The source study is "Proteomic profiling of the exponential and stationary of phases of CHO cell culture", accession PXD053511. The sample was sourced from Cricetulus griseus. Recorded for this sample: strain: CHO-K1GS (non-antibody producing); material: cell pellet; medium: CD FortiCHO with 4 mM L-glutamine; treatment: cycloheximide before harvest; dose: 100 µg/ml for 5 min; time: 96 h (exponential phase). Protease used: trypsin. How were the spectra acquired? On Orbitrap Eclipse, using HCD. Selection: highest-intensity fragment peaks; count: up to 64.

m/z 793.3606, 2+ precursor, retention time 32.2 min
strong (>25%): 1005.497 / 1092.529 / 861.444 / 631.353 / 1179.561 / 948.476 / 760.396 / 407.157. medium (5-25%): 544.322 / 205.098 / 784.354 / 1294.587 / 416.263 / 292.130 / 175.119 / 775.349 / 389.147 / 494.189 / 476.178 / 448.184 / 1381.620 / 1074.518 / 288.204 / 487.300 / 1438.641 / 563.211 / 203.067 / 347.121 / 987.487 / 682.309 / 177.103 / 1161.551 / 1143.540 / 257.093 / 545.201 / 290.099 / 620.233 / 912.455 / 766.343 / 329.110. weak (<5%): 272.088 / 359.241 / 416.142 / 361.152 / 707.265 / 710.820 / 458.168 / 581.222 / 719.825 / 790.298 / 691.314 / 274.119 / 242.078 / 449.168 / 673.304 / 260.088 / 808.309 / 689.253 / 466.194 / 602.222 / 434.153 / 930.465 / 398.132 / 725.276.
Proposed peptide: FGSDSSGSTESGAGAIR (very high, 99%)
Molecular formula: C63H100N20O28
Calculated monoisotopic mass: 1584.7016 Da
Explained intensity: 89%
Cleavages seen: 16 of 16
Protein match: ATPase inhibitor, mitochondrial (Atp5if1, G3H1Z3)
Organism: Cricetulus griseus
Precursor neutral mass: 1584.707 Da
Cleavage: one end was not made by the enzyme
Order not fixed by the main ion series: none
Matched peaks: y1 175.119, y2 288.204, y3 359.241, y4 416.263, y5 487.300, y6 544.322, y7 631.353, y8 760.396, y9 861.444, y10 948.476, y11 1005.497, y12 1092.529, y13 1179.561, y14 1294.587, y15 1381.620, y15^2 691.314, y16 1438.641, y16^2 719.825, b2 205.098, b3 292.130, b4 407.157, b5 494.189, b6 581.222, b8 725.276, y10-H2O 930.465, y11-H2O 987.487, y12-H2O 1074.518, y13-H2O 1161.551, y15-H2O^2 682.309, y16-H2O^2 710.820, b3-H2O 274.119, b4-H2O 389.147, b5-H2O 476.178, b6-H2O 563.211, b7-H2O 620.233, b8-H2O 707.265, b9-H2O 808.309, a2 177.103, a5 466.194, precursor-H2O^2 784.354, internal SD 203.067, internal GSD-H2O 242.078, internal GSD 260.088, internal SDS-H2O 272.088, internal SDS 290.099, internal GSDS 347.121